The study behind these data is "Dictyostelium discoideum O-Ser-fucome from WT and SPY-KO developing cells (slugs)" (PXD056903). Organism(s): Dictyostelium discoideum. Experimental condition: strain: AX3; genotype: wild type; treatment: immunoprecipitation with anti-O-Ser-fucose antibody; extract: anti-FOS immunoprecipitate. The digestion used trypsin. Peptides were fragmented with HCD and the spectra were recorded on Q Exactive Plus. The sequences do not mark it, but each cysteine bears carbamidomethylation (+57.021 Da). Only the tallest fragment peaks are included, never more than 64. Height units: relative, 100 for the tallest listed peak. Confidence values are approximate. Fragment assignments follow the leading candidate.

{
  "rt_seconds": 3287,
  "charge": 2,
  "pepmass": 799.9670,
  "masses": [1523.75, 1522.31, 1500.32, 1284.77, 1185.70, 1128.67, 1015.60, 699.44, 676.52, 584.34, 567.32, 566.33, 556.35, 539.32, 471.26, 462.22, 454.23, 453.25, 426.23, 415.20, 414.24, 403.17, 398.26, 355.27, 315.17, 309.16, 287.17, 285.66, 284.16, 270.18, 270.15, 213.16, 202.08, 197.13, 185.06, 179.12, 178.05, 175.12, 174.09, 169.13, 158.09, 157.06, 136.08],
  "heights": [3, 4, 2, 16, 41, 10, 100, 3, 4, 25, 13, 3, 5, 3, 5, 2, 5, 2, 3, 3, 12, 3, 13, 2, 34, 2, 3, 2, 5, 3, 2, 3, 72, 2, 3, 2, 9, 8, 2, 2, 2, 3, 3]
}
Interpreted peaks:
y(1)-NH3 158.09
int(PV-CO) 169.13
a(2) 174.09
y(1) 175.12
b(2)-NH3 185.06
int(PV) 197.13
b(2) 202.08
int(IV) 213.16
int(IVG) 270.18
int(PVS) 284.16
a(3) 287.17
b(3) 315.17
b(4) 414.24
int(PVSM) 415.20
b(5)-H2O 453.25
b(5)-NH3 454.23
b(5) 471.26
b(6)-H2O 566.33
b(6)-NH3 567.32
b(6) 584.34
y(13)^2 699.44
y(9) 1015.60
y(10) 1128.67
y(11) 1185.70
y(12) 1284.77
Rank 1: SNIVGLPVSMLLLSR
Chance of being right: 90%
Alternatives: nothing close
Calculated mass: 1597.9225 Da; Mass error: -1.9 ppm; Bond coverage: 6 of 14; Neutral mass: 1597.919 Da; Stretches of unproven order: S1-N2, P7-S14